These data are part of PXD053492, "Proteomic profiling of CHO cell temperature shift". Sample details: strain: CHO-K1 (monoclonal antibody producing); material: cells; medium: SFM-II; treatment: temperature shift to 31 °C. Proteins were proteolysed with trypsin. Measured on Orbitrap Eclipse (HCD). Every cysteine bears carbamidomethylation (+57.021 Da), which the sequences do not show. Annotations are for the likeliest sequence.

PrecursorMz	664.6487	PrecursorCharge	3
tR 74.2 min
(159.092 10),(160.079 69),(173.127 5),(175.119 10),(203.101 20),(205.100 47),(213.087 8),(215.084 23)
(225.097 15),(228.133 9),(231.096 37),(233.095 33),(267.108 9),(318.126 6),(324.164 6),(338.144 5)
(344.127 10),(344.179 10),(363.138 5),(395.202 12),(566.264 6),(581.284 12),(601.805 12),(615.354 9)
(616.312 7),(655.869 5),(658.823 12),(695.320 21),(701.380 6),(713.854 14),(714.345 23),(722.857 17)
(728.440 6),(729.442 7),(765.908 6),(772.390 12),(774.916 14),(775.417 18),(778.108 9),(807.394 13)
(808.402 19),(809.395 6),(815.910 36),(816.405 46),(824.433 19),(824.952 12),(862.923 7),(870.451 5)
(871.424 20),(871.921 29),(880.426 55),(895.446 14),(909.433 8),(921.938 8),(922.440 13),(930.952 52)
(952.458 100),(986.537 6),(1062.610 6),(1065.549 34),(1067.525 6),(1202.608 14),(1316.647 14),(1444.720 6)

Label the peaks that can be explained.
y8 = 952.458 | y15++ = 880.426 | y16++ = 930.952 | a2 = 205.100 | y14++ 13C = 816.405 | internal TE = 231.096 | y14++ = 815.910 | y9 = 1065.549 | b2 = 233.095 | y15-NH3++ = 871.921 | y12-NH3++ = 714.345 | b2-H2O = 215.084 | y5 = 695.320 | internal TE-CO = 203.101 | y15-H2O++ = 871.424 | y6 = 808.402 | y12++ = 722.857 | y12-H2O++ = 713.854 | y10 = 1202.608 | y7 = 895.446 | y11 = 1316.647 | y16-NH3++ = 922.440 | y14-NH3++ = 807.394 | y11++ = 658.823 | y13++ = 772.390 | y4 = 581.284 | y10++ = 601.805 | y3 = 395.202 | Imm-W = 159.092 | y1 = 175.119 | b3-H2O = 344.127 | internal VQ = 228.133 | y16-H2O++ = 921.938 | internal TE-H2O = 213.087 | b16++ = 909.433 | y12 = 1444.720 | internal TES = 318.126

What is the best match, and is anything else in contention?
MTESVQNHIGSLNWGYR (prob. 0.99)

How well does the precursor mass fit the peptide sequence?
m/z (calc) = 664.6513; error = -3.8 ppm.

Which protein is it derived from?
Thioredoxin reductase 1, cytoplasmic (A0A8C2M8P0), residues 239 to 255; the same sequence is also encoded elsewhere (other genes: 3).

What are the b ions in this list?
b2 and b16.

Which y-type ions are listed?
y1, y3, y4, y5, y6, y7, y8, y9, y10, y11, y12, y13, y14, y15 and y16.